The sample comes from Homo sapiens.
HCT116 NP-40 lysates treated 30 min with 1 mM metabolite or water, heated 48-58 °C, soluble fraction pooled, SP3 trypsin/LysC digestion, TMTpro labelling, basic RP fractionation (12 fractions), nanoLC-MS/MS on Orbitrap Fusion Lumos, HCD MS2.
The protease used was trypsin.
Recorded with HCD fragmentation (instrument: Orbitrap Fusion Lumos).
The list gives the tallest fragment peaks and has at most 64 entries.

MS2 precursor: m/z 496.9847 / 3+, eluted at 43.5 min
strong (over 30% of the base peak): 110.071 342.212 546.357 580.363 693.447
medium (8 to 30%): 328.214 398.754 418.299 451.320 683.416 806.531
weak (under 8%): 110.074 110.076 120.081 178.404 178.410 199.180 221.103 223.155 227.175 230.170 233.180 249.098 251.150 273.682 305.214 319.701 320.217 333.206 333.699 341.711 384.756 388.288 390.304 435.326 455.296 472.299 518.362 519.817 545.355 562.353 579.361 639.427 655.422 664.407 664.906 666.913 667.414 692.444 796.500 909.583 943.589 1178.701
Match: [TMTpro]-LQHLLEK[TMTpro] - secure, 99%
Calculated mass: 1487.9321 Da | Bonds covered: 6 of 6 | From protein: Lymphoid-specific helicase (HELLS, Q9NRZ9) | Protein positions: 68-74 | Taxon: Homo sapiens | Residues whose order the peaks leave open: none
Marked peaks: {"H immonium": 110.071, "int LL-CO": 199.180, "int HL-CO": 223.155, "int LL": 227.175, "int HL": 251.150, "tag ion": 305.214, "b3-H2O²⁺": 333.206, "b3-NH3²⁺": 333.699, "b3²⁺": 342.212, "a1": 390.304, "b4²⁺": 398.754, "b1": 418.299, "y1": 451.320, "b5²⁺": 455.296, "y5²⁺": 472.299, "a2": 518.362, "b6²⁺": 519.817, "b2": 546.357, "y2-H2O": 562.353, "y2": 580.363, "a3": 655.422, "b3": 683.416, "y3": 693.447, "b4": 796.500, "y4": 806.531, "b5": 909.583, "y5": 943.589}